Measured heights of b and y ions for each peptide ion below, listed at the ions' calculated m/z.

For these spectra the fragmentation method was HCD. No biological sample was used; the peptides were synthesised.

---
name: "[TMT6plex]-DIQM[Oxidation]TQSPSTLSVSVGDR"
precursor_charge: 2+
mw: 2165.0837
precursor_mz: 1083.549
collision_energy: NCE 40
masses: [175.119, 345.197, 347.167, 446.236, 458.281, 533.268, 586.340, 632.336, 719.368, 733.375, 832.452, 834.423, 933.500, 962.481, 1020.532, 1049.513, 1117.585, 1204.617, 1332.675, 1433.723]
heights: [52, 100, 9, 6, 39, 12, 49, 5, 13, 7, 7, 4, 3, 3, 4, 4, 36, 18, 19, 14]
ion: ["y1", "b1", "y3", "y4", "b2", "y5", "b3", "y6", "y7", "b4", "y8", "b5", "y9", "b6", "y10", "b7", "y11", "y12", "y13", "y14"]

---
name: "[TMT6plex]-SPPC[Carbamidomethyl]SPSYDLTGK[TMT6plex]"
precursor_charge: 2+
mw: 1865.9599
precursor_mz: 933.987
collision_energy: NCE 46
masses: [317.202, 376.276, 414.255, 433.297, 534.345, 647.429, 671.338, 758.370, 762.456, 925.519, 1012.551, 1109.604, 1196.636, 1220.546, 1356.667]
heights: [100, 46, 7, 90, 72, 57, 10, 6, 23, 11, 8, 14, 3, 1, 1]
ion: ["b1", "y1", "b2", "y2", "y3", "y4", "b4", "b5", "y5", "y6", "y7", "y8", "y9", "b9", "y10"]

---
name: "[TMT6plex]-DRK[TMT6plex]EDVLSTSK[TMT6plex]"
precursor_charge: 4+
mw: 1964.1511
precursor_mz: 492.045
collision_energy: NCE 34
masses: [232.158, 282.681, 329.871, 345.197, 368.213, 376.276, 401.236, 438.931, 463.308, 467.942, 501.624, 530.635, 540.994, 551.816, 564.355, 601.351, 651.387, 657.893, 701.409, 764.472, 863.540]
heights: [2, 2, 6, 2, 100, 14, 10, 21, 29, 14, 6, 2, 1, 12, 14, 5, 18, 6, 5, 4, 12]
ion: ["y2^2", "y3^2", "b4^3", "b1", "b5^3", "y1", "b6^3", "b7^3", "y2", "b8^3", "b9^3", "b10^3", "y10^3", "b5^2", "y3", "b6^2", "y4", "b7^2", "b8^2", "y5", "y6"]

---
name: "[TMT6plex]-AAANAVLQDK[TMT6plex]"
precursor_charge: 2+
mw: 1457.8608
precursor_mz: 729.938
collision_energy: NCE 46
masses: [301.207, 372.244, 376.276, 443.282, 491.303, 557.324, 619.361, 628.362, 727.430, 732.445, 831.514, 840.514]
heights: [76, 65, 61, 44, 10, 100, 12, 64, 18, 11, 3, 5]
ion: ["b1", "b2", "y1", "b3", "y2", "b4", "y3", "b5", "b6", "y4", "y5", "b7"]

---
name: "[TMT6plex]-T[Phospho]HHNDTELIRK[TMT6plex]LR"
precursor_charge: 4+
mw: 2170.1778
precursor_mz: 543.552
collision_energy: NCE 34
masses: [175.119, 274.625, 343.155, 343.248, 386.262, 400.176, 411.184, 419.945, 457.690, 457.827, 458.287, 496.302, 514.369, 541.988, 548.243, 578.890, 587.674, 629.414, 686.927, 743.949, 812.478]
heights: [17, 2, 22, 8, 4, 18, 21, 45, 9, 3, 2, 13, 17, 100, 18, 10, 25, 44, 39, 90, 11]
ion: ["y1", "b2^2", "b3^2", "y6^3", "y7^3", "b4^2", "b1", "y8^3", "b5^2", "y5^2", "y9^3", "y10^3", "y6^2", "y11^3", "b2", "y7^2", "y12^3", "y8^2", "y9^2", "y10^2", "y11^2"]

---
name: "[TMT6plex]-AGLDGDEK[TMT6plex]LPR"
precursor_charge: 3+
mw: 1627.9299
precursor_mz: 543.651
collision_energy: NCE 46
masses: [175.119, 193.132, 272.172, 301.207, 358.229, 371.760, 385.256, 436.282, 471.313, 493.795, 522.306, 579.819, 586.340, 622.848, 636.361, 643.361, 664.872, 679.390, 742.514, 758.388, 871.556, 1043.605, 1158.632, 1328.737]
heights: [76, 2, 90, 45, 70, 25, 25, 59, 53, 2, 50, 5, 100, 38, 3, 23, 12, 4, 5, 90, 8, 11, 9, 3]
ion: ["y1", "y3^2", "y2", "b1", "b2", "y4^2", "y3", "y5^2", "b3", "y6^2", "y7^2", "y8^2", "b4", "b8^2", "y9^2", "b5", "y10^2", "b9^2", "y4", "b6", "y5", "y7", "y8", "y10"]